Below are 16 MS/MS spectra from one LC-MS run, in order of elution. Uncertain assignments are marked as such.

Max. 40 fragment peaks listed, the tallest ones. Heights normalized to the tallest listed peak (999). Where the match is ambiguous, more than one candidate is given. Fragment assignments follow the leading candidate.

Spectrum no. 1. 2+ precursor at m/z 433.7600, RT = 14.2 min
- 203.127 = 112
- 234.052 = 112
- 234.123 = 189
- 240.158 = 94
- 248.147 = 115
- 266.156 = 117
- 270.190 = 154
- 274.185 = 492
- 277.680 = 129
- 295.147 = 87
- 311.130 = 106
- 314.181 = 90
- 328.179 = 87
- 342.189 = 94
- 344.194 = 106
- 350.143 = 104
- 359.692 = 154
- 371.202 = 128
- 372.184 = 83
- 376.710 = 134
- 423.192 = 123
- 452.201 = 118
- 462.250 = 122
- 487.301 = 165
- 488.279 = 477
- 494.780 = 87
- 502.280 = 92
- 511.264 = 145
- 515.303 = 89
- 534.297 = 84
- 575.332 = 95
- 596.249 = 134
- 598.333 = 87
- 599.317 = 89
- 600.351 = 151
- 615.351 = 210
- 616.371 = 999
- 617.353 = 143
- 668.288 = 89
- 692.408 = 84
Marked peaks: y2 274.19, y3-H2O 371.20, y3-NH3 372.18, y4 488.28, b5-H2O 575.33, y5 616.37, b6 692.41
Ranked matches:
1) LHKVDVR (confidence 95%)
Modifications: none | Precursor error: -9.2 ppm | Organism: Escherichia coli

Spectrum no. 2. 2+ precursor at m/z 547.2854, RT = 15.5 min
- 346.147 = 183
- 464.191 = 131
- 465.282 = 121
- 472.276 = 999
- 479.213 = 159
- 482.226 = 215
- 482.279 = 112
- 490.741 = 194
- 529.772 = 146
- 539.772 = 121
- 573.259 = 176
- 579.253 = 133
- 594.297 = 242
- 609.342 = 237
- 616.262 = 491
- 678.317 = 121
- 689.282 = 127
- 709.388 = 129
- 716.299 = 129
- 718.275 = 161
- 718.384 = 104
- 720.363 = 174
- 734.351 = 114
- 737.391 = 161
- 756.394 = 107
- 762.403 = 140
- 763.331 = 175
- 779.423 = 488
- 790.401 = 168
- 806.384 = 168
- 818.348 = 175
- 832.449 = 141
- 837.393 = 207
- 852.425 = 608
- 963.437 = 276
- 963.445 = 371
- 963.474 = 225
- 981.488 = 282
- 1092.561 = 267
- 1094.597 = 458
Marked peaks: y4 472.28, y8-NH3²⁺ 482.23, y8²⁺ 490.74, y5 609.34, y6-NH3 720.36, y6 737.39, y7 852.43, y8-NH3 963.45
Ranked matches:
1) IQDQHPEVK (confidence 99%)
Modifications: none | Precursor error: -0.1 ppm | Organism: Escherichia coli

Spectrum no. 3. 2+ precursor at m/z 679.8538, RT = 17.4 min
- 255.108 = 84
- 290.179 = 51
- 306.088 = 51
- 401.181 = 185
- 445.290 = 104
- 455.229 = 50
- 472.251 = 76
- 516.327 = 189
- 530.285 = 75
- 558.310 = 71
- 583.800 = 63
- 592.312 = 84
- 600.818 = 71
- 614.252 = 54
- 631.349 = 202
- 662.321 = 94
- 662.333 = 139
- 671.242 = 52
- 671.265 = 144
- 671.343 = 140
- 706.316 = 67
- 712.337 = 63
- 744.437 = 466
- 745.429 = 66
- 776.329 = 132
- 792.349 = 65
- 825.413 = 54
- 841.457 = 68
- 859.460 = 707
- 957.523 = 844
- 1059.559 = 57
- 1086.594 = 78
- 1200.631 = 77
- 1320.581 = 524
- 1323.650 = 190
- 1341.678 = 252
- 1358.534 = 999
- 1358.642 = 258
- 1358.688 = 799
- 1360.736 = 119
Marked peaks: b3-H2O 255.11, b4 401.18, y4 445.29, y5 516.33, b12-H2O²⁺ 583.80, y11-NH3²⁺ 592.31, y11²⁺ 600.82, y6 631.35, prec-NH3²⁺ 671.34, y7 744.44, y8-H2O 841.46, y8 859.46, y10 1086.59, y11 1200.63
Ranked matches:
1) GTNQVDLDAAAKR (confidence 99%)
Modifications: none | Precursor error: -1.4 ppm | Organism: Escherichia coli

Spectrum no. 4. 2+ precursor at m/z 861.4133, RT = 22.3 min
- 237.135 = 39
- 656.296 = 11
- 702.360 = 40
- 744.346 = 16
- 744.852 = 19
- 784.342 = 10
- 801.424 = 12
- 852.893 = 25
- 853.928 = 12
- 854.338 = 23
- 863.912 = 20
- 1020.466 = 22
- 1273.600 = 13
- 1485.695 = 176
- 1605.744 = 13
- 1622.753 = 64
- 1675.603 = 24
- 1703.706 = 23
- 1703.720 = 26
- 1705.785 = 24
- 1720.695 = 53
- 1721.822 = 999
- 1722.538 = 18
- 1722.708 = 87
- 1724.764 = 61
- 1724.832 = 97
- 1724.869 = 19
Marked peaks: b2 237.14, y6 702.36, y7 801.42, prec-NH3²⁺ 852.89, b9 1020.47, y11 1273.60, y13 1485.70, y14-NH3 1605.74, y14 1622.75, prec 1721.82
Ranked matches:
1) VHPDQSEQVPGMIER (confidence 90%)
Modifications: none | Precursor error: -4.8 ppm | Organism: Escherichia coli

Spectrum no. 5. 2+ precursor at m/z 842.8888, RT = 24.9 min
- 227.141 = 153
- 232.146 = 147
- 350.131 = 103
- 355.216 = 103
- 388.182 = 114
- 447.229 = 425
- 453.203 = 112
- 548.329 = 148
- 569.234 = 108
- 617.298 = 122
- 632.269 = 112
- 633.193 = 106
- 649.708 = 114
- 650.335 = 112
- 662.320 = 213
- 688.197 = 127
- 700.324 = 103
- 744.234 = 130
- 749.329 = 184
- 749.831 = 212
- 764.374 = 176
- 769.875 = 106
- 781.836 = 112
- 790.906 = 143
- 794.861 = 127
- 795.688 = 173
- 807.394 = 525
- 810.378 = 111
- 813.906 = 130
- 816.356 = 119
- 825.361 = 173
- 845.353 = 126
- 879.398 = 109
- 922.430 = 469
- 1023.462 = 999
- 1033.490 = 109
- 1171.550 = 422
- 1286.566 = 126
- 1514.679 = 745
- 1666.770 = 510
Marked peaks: y4 447.23, y9-NH3²⁺ 453.20, b6 662.32, y14-NH3²⁺ 749.33, y14-NH3²⁺ M+1 749.83, y8 807.39, y9 922.43, y10 1023.46, y14 1514.68
Ranked matches:
1) GITQDFTDGTTTNTGR (confidence 75%)
2) other (confidence 25%)

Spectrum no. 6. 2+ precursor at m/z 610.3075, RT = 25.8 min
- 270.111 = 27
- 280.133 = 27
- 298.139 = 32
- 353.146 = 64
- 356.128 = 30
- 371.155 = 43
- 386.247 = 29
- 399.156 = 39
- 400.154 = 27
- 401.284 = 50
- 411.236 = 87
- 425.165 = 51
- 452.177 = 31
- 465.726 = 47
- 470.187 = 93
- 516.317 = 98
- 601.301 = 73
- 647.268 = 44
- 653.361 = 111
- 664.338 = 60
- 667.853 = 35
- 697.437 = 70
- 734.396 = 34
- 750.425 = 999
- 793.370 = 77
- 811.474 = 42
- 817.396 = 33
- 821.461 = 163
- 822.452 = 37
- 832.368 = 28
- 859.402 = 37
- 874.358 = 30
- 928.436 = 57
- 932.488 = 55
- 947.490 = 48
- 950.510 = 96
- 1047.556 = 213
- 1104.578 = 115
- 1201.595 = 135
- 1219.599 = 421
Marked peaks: b3 270.11, int(PEA) 298.14, a4 371.16, b4 399.16, y3 401.28, y7²⁺ 411.24, b5-H2O 452.18, b5 470.19, y4 516.32, prec-H2O²⁺ 601.30, y5 653.36, y6 750.43, y7 821.46, y8-H2O 932.49, y8 950.51, y9 1047.56, y10 1104.58, prec 1219.60
Ranked matches:
1) DGPEAPHDILR (confidence 99%)
Modifications: none | Precursor error: +0.9 ppm | Organism: Escherichia coli

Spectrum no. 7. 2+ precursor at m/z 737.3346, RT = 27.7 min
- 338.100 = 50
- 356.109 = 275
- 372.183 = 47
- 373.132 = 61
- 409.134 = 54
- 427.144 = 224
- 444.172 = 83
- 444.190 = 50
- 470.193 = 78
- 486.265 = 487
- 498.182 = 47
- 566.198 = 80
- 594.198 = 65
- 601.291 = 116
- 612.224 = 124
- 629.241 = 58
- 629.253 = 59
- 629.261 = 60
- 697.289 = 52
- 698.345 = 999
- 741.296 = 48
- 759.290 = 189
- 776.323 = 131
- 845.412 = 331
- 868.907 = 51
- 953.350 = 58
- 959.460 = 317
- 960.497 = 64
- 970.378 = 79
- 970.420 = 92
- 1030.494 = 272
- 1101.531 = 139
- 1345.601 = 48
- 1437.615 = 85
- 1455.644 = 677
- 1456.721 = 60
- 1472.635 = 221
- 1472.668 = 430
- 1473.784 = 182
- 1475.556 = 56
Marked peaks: b3-NH3 356.11, y3-NH3 372.18, b3 373.13, b4-NH3 427.14, b4 444.17, y4 486.27, b5-NH3 498.18, y5 601.29, b6-NH3 612.22, b6 629.25, y6 698.35, b7-NH3 759.29, b7 776.32, y7 845.41, y8 959.46, b9-H2O 970.38, y9 1030.49, y10 1101.53, y12 1345.60
Ranked matches:
1) QDEAANFPDPVDR (confidence 99%)
Modifications: none | Precursor error: +1.0 ppm | Organism: Escherichia coli

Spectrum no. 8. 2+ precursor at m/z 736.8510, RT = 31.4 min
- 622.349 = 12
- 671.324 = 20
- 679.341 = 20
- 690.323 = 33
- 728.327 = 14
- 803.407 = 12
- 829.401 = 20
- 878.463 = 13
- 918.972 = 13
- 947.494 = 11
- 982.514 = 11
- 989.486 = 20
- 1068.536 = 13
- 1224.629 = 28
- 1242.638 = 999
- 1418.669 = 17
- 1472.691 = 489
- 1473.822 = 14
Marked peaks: y11²⁺ 679.34, y6 690.32, y7 803.41, y8 989.49, y10-H2O 1224.63, y10 1242.64, prec 1472.69
Ranked matches:
1) DDPRWLPAMSER (confidence 90%)
Modifications: none | Precursor error: -0.2 ppm | Organism: Escherichia coli

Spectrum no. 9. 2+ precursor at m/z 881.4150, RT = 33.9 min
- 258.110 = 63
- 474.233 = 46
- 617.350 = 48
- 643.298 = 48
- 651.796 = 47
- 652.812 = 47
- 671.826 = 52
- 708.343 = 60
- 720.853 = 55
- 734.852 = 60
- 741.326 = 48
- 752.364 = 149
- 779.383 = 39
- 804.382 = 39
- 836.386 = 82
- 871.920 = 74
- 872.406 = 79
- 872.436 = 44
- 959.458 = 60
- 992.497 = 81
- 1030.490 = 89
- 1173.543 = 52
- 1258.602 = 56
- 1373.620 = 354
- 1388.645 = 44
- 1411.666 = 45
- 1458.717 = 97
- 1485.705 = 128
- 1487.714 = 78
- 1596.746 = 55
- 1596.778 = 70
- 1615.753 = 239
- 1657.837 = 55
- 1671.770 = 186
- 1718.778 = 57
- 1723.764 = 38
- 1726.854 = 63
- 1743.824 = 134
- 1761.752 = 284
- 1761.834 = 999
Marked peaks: y3-H2O 258.11, b5-H2O 474.23, b15-H2O²⁺ 734.85, y16²⁺ 779.38, prec-H2O²⁺ 872.41, b10 959.46, b11 1030.49, b13 1258.60, b14 1373.62, y17-H2O 1596.75, b16 1615.75
Ranked matches:
1) FGSSISGSHVAIDDIEGA (confidence 90%)
Modifications: none | Precursor error: -3.6 ppm | Organism: Escherichia coli

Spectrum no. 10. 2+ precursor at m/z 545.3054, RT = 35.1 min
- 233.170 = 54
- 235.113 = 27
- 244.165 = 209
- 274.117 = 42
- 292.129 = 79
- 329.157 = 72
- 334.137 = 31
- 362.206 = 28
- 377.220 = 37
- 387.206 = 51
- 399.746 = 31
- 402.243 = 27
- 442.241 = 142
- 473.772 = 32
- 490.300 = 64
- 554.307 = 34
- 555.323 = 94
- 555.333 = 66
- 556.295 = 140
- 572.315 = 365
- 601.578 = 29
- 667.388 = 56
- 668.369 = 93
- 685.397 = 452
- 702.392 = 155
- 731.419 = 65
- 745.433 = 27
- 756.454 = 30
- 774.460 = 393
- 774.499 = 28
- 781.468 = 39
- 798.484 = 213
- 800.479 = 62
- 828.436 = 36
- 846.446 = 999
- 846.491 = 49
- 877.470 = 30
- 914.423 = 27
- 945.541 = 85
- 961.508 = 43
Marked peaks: y2 244.17, b3-H2O 274.12, b3 292.13, int(GRD) 329.16, b4-H2O 387.21, y7²⁺ 399.75, int(LGRD) 442.24, y5-H2O 554.31, y5 572.32, y6-H2O 667.39, y6-NH3 668.37, y6 685.40, b7 731.42, y7 798.48, b8-H2O 828.44, b8 846.45, y8 945.54
Ranked matches:
1) GSFLLGRDPK (confidence 99%)
Modifications: none | Precursor error: -1.5 ppm | Organism: Escherichia coli

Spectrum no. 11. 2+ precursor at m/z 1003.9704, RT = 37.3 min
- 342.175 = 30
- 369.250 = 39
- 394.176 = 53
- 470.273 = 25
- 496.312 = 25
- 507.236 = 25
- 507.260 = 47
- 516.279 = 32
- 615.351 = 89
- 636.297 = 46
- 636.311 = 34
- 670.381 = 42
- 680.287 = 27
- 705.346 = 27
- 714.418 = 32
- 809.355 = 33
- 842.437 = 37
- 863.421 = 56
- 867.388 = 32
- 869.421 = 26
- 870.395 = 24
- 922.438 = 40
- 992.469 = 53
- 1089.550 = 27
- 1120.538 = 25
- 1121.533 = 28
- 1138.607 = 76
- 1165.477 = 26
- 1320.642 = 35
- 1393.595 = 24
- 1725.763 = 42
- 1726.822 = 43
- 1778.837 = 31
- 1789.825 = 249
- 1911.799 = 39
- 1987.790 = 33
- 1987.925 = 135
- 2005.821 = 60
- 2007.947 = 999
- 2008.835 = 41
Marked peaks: y3 394.18, y4 507.26, y5 636.30, y7 863.42, b8-H2O 869.42, y8 992.47, y9 1120.54, y9 M+1 1121.53, y11 1320.64, y15 1778.84
Ranked matches:
1) IDLSEESLQENIEIC(cam)SK (confidence 90%)
Modifications: carbamidomethylation on C15 | Precursor error: -12.5 ppm | Organism: Escherichia coli

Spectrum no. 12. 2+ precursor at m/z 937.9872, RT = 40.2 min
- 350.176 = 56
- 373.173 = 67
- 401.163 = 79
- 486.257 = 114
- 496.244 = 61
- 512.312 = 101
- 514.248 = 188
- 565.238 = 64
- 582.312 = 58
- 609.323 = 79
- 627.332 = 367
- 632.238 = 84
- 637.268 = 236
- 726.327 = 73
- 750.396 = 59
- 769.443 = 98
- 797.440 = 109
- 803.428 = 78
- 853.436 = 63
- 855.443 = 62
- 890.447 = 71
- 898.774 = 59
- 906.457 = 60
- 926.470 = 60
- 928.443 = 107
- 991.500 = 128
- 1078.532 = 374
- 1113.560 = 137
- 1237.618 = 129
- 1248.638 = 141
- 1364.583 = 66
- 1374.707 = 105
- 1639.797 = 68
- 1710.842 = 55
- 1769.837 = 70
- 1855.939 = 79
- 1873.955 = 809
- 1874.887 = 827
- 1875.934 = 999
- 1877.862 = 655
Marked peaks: a4 373.17, b4 401.16, a5 486.26, b5 514.25, b6-H2O 609.32, b6 627.33, a8 769.44, b8 797.44, y8 803.43, y9 890.45, y10 991.50, y11 1078.53, y13 1248.64, b18-H2O 1710.84
Ranked matches:
1) EGDVLLGISTSGNSAN(deam)VIK (confidence 45%)
2) EGDVLLGISTSGN(deam)SANVIK (confidence 35%)
3) other (confidence 20%)

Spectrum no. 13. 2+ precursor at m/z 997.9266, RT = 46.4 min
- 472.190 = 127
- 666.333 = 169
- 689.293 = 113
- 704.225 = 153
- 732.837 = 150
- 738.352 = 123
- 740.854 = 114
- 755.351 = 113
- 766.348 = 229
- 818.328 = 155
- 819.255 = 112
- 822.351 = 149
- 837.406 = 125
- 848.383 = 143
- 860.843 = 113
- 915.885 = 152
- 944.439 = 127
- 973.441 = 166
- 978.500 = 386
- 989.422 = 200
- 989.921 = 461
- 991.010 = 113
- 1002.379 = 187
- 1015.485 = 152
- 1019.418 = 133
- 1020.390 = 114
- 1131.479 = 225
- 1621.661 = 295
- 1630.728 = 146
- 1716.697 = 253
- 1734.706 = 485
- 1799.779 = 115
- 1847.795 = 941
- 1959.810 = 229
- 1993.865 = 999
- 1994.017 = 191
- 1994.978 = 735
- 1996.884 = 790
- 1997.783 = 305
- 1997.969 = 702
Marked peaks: b6 704.23, b16-NH3²⁺ 915.89, y8 944.44, prec-NH3²⁺ 989.42, prec-NH3²⁺ M+1 989.92, y9 1015.49, b15-H2O 1716.70, b15 1734.71, b16 1847.80
Ranked matches:
1) DNAC(cam)QDYLAHLDGFNIE (confidence 85%)
2) other (confidence 15%)
Modifications: carbamidomethylation on C4 | Precursor error: -4.5 ppm | Organism: Escherichia coli

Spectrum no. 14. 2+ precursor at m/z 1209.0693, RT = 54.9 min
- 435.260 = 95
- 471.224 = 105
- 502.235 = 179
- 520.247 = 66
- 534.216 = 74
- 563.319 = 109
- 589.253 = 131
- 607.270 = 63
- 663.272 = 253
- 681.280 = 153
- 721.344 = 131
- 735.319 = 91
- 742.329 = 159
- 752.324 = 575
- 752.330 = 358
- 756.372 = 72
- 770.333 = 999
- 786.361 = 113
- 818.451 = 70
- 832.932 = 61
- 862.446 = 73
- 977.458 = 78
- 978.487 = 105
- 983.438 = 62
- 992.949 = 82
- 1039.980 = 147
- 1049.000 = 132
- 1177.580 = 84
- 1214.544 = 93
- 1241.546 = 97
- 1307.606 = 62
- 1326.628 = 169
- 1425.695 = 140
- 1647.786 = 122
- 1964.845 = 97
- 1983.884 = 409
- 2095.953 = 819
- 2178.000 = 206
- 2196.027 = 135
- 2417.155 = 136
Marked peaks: y4 435.26, int(PPFE) 471.22, b5-H2O 502.24, b5 520.25, y5 563.32, b6-H2O 589.25, b6 607.27, b7-H2O 752.32, b7 770.33, y8 862.45, y9 977.46, y11 1177.58, y15 1647.79, b18-H2O 1964.85, b19 2095.95, b20-NH3 2178.00
Ranked matches:
1) FATEASYPPFESIDANNQIVGF (confidence 90%)
Modifications: none | Precursor error: +0.7 ppm | Organism: Escherichia coli

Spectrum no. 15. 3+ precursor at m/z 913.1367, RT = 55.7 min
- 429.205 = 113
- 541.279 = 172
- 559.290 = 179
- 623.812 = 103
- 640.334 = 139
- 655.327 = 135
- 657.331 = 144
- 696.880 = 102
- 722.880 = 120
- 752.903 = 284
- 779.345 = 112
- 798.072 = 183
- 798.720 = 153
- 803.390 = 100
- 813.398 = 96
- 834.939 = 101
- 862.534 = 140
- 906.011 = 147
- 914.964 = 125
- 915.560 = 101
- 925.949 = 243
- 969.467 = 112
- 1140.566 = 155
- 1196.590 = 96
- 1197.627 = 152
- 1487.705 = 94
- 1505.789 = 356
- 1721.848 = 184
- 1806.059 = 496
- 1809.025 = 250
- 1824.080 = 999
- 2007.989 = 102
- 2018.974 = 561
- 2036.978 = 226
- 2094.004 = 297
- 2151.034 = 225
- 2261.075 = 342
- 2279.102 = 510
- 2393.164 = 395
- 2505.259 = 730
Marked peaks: b17²⁺ 925.95, b18²⁺ 969.47, b23²⁺ 1196.59, b16 1721.85, b19-H2O 2018.97, b19 2036.98, b20 2094.00, b21 2151.03, b22-H2O 2261.08, b22 2279.10, b24 2505.26
Ranked matches:
1) AVEALDHC(cam)VEEVAKAVESVGGQLLIT (confidence 65%)
2) other (confidence 35%)

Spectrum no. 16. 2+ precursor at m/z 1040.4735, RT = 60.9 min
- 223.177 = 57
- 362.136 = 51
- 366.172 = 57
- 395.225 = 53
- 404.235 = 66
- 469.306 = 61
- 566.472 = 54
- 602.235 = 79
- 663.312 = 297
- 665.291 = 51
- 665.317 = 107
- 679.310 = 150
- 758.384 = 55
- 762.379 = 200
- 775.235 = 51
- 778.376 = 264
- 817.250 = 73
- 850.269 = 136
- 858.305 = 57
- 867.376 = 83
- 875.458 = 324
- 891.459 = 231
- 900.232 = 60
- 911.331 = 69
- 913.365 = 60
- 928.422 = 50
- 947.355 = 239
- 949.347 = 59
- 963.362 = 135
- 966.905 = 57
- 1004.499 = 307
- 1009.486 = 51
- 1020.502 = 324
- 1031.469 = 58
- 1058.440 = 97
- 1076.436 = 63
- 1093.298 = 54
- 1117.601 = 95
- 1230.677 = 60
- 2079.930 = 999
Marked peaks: b3 362.14, y5 663.31, y6 762.38, b7 850.27, y7 875.46, b8 963.36, y8 1004.50, prec-H2O²⁺ 1031.47, b9-H2O 1058.44, b9 1076.44, y9 1117.60, y10 1230.68, prec 2079.93
Ranked matches:
1) DM(ox)VDDEELLELVEMEVR (confidence 90%)
Modifications: oxidation on M2 | Precursor error: -3.0 ppm | Organism: Escherichia coli

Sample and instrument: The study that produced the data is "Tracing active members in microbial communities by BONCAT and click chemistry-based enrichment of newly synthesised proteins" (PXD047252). Organisms in this study: Saccharomyces cerevisiae and Escherichia coli str. K-12 substr. W3110. The study develops a workflow to enrich newly synthesised proteins labelled by BONCAT (azidohomoalanine) using click chemistry and streptavidin affinity capture for metaproteomics. It was tested on a mixture of AHA-labelled E. coli shifted from glucose to lactose and unlabelled yeast. It was then applied to a laboratory biogas reactor community shifted from glucose to ethanol. Sample conditions: extract: newly synthesised protein eluate (amino acid-blocked streptavidin beads). Protein digestion was performed with trypsin. The measurements were made on Bruker Daltonics timsTOF series.